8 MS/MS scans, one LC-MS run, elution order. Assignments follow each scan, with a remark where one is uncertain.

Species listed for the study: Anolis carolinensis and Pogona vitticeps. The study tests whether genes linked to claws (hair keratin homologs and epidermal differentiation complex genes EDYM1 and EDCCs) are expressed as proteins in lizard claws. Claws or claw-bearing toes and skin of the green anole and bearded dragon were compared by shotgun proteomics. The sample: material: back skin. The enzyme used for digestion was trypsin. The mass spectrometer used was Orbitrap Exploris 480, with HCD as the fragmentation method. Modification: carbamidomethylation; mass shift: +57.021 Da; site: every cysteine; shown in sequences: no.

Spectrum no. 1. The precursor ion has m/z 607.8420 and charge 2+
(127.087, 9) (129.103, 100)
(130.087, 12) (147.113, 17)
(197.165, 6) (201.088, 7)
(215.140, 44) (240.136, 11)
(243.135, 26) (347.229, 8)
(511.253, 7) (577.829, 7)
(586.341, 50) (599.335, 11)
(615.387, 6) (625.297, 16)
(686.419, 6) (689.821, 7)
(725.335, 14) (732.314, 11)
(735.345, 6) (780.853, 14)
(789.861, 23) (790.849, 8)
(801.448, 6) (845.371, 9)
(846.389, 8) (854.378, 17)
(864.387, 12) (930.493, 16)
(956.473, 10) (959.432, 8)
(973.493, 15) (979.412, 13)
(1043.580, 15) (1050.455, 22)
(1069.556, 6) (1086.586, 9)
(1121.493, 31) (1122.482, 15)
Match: K(carb)LEDNPKSLK
Match probability: 30%
Next best: something unlisted (confidence 70%)
Peak annotations: 129.103 [y1-H2O+]; 147.113 [y1+]; 930.493 [y8+]; 625.297 [b5-H2O+]; 1043.580 [y9+]; 130.087 [y1-NH3+]; 599.335 [parent-NH3++]; 347.229 [y3+]; 511.253 [b4-H2O+]; 801.448 [y7+]; 686.419 [y6+]

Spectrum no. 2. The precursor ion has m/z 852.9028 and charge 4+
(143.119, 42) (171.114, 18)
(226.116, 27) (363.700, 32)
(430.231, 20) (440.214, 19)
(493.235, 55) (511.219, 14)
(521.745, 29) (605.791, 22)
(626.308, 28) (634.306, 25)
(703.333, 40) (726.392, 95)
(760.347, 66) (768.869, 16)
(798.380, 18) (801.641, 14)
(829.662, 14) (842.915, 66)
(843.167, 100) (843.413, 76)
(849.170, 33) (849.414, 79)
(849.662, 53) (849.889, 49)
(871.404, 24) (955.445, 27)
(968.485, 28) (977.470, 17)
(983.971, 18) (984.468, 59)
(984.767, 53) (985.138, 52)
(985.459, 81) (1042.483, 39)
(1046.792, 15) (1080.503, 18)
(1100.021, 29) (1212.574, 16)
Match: GLTGEP(ox)GPAGSKGETGSKGEP(ox)GSAGPAGPQGPSGEEGK
Match probability: 30%
Next best: something unlisted (confidence 70%)
Peak annotations: 985.459 [y10+]; 843.413 [b19++ 13C]; 760.347 [y8+]; 842.915 [b19++]; 984.468 [y33+++]; 493.235 [y10++]; 143.119 [a2+]; 703.333 [y7+]; 1042.483 [y11+]; 1100.021 [b25++]; 521.745 [y11++]; 955.445 [y21++]; 634.306 [y14++]; 605.791 [y13++]; 440.214 [b5-H2O+]; 171.114 [b2+]; 983.971 [b22-NH3++]; 798.380 [y18++]; 1212.574 [b28++]

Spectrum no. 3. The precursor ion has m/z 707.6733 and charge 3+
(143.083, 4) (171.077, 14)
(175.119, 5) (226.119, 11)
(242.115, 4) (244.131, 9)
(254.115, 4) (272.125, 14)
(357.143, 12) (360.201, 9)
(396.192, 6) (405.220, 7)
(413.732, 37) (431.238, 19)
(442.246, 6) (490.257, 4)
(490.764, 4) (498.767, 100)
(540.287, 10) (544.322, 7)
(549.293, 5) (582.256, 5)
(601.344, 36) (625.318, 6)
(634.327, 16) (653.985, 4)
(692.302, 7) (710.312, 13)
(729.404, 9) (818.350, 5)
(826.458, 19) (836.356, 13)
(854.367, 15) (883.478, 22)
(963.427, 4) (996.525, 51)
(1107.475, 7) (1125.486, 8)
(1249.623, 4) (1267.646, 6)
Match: GSPGSDGPAGAP(ox)GTP(ox)GPQGIAGQR
Match probability: 75%
Next best: something unlisted (confidence 25%)
Peak annotations: 498.767 [y10++]; 996.525 [y10+]; 413.732 [y8++]; 601.344 [y6+]; 883.478 [y9+]; 826.458 [y8+]; 431.238 [y4+]; 634.327 [y13++]; 854.367 [b11+]; 272.125 [P(ox)GT internal]; 171.077 [P(ox)G internal]; 836.356 [b11-H2O+]; 357.143 [PGSD internal]; 226.119 [PQ internal]; 540.287 [y11-H2O++]; 360.201 [y3+]; 729.404 [y7+]; 1125.486 [b14+]; 405.220 [y8-NH3++]; 1107.475 [b14-H2O+]; 544.322 [y5+]; 396.192 [P(ox)GPQ internal]; 1267.646 [y13+]; 625.318 [y13-H2O++]; 442.246 [y9++]; 175.119 [y1+]; 549.293 [y11++]; 254.115 [P(ox)GT-H2O internal]; 143.083 [P(ox)G-CO internal]; 490.257 [y10-NH3++]; 242.115 [b3+]

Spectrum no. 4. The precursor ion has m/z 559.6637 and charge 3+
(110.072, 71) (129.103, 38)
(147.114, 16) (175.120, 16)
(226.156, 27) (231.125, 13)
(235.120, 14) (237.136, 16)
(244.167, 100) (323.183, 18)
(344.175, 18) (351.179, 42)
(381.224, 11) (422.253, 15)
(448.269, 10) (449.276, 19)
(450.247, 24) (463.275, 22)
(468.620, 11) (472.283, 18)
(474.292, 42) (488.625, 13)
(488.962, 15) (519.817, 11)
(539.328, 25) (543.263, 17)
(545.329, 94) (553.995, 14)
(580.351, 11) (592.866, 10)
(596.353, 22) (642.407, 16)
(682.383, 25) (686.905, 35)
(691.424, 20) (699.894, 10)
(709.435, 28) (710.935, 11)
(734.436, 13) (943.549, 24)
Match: (carb)-GGVHVKLPHLSKHPK
Match probability: 55%
Next best: GGVHVK(carb)LPHLSKHPK (confidence 20%); something unlisted (confidence 25%)
Too few site-determining ions to place the modification firmly.
Peak annotations (best match): 244.167 [y2+]; 110.072 [Imm-H]; 474.292 [y12+++]; 129.103 [y1-H2O+]; 709.435 [y6+]; 226.156 [y2-H2O+]; 943.549 [y8+]; 450.247 [SKHP internal]; 596.353 [y5+]; 463.275 [y8-H2O++]; 691.424 [y6-H2O+]; 472.283 [y8++]; 642.407 [y11++]; 237.136 [VH internal]; 147.114 [y1+]; 235.120 [PH internal]; 553.995 [parent-NH3+++]; 734.436 [b7+]; 710.935 [y12++]; 381.224 [y3+]; 519.817 [y9-H2O++]; 592.866 [y10++]

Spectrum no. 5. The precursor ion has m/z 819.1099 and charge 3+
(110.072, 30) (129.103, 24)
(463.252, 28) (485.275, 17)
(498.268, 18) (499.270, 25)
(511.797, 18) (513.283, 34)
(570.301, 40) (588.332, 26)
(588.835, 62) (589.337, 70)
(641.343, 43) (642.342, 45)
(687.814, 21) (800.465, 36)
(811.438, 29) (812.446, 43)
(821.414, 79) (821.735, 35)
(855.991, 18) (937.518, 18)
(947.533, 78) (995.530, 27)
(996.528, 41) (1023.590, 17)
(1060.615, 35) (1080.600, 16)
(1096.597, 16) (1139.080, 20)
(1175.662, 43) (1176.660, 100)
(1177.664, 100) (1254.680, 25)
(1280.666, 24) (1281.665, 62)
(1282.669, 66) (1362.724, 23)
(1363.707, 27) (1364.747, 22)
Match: GERGLP(ox)GIAGAVGEPGPLGIAGPP(ox)GAR
Match probability: 35%
Next best: something unlisted (confidence 65%)
Peak annotations: 1175.662 [y13+]; 641.343 [y7+]; 570.301 [y6+]; 513.283 [b5+]; 811.438 [y9+]; 995.530 [b11+]; 588.332 [y13++]; 1280.666 [b14+]; 498.268 [b11++]

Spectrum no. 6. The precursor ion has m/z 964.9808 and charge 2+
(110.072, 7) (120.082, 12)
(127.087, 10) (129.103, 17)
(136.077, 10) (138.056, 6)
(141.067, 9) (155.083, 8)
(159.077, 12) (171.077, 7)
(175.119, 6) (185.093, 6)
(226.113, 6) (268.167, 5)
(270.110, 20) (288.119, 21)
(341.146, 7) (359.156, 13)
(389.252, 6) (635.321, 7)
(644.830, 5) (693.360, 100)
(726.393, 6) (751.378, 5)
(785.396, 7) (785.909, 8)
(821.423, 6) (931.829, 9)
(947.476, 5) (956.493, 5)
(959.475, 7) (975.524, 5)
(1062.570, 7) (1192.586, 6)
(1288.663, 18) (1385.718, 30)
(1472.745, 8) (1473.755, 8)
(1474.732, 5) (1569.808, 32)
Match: ASEAPSPPESLNIMDITR via the M+1 peak
Match probability: 99%
Modifications: none
Explained intensity: 69%
Order not shown by the fragments: A1-S2, P8-E9, L11-I13, M14-D15, I16-T17
Peak annotations: 693.360 [y12++]; 1569.808 [y14+]; 1385.718 [y12+]; 288.119 [b3+]; 270.110 [b3-H2O+]; 1288.663 [y11+]; 359.156 [b4+]; 159.077 [b2+]; 141.067 [b2-H2O+]; 1473.755 [y13+ 13C]; 1472.745 [y13+]; 635.321 [y5+]; 341.146 [b4-H2O+]; 1062.570 [y9+]; 785.396 [y14++]; 389.252 [y3+]; 175.119 [y1+]; 185.093 [PS internal]; 644.830 [y11++]; 975.524 [y8+]

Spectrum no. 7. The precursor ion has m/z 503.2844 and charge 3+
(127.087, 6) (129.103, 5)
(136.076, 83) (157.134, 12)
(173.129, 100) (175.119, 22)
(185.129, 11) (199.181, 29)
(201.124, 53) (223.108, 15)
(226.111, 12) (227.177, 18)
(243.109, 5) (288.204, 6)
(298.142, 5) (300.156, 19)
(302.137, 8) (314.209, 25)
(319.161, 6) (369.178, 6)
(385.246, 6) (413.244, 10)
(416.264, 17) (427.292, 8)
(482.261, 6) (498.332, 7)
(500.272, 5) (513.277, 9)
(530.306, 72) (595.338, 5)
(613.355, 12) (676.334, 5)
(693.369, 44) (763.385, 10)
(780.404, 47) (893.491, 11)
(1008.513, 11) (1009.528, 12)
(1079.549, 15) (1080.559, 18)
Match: SLILADLSYNQLR via the M+2 peak
Match probability: 99%
Modifications: none
Explained intensity: 88%
Order not shown by the fragments: S1-L2
Peak annotations: 173.129 [a2+]; 136.076 [Imm-Y]; 530.306 [y4+]; 201.124 [b2+]; 780.404 [y6+]; 693.369 [y5+]; 199.181 [LI-CO internal]; 314.209 [b3+]; 175.119 [y1+]; 300.156 [LAD internal]; 1080.559 [y9+ 13C]; 227.177 [LI internal]; 416.264 [y3+]; 1079.549 [y9+]; 157.134 [LA-CO internal]; 613.355 [b6+]; 893.491 [y7+]; 185.129 [LA internal]; 1008.513 [y8+]; 763.385 [y6-NH3+]; 413.244 [ILAD internal]; 513.277 [y4-NH3+]; 427.292 [b4+]; 498.332 [b5+]; 288.204 [y2+]; 243.109 [NQ internal]; 595.338 [b6-H2O+]; 676.334 [y5-NH3+]

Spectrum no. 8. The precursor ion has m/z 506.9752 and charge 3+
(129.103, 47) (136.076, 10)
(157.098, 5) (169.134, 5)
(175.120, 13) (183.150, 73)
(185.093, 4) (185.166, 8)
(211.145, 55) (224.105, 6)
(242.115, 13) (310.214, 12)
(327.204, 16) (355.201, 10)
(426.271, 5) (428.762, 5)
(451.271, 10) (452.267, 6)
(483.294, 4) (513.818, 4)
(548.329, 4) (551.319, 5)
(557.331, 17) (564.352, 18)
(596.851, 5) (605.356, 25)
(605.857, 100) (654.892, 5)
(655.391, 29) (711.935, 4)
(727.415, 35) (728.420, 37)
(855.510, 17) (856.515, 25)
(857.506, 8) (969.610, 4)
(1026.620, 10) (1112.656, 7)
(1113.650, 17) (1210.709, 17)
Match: PIVPSGIKYLYLR
Match probability: 99%
Modifications: none
Error: +4.5 ppm
Explained intensity: 47%
Termini: one end was not made by the enzyme
Order not shown by the fragments: P1-I2, S5-G6, Y11-L12
Peak annotations: 183.150 [a2+]; 211.145 [b2+]; 727.415 [y5+]; 605.356 [y10++]; 564.352 [y4+]; 855.510 [y6+]; 175.120 [y1+]; 242.115 [PSG internal]; 310.214 [b3+]; 355.201 [PSGI internal]; 451.271 [y3+]; 136.076 [Imm-Y]; 1112.656 [y9+]; 224.105 [PSG-H2O internal]; 596.851 [y10-NH3++]; 654.892 [y11++]; 551.319 [b6+]; 157.098 [PS-CO internal]; 483.294 [PSGIK internal]; 185.093 [PS internal]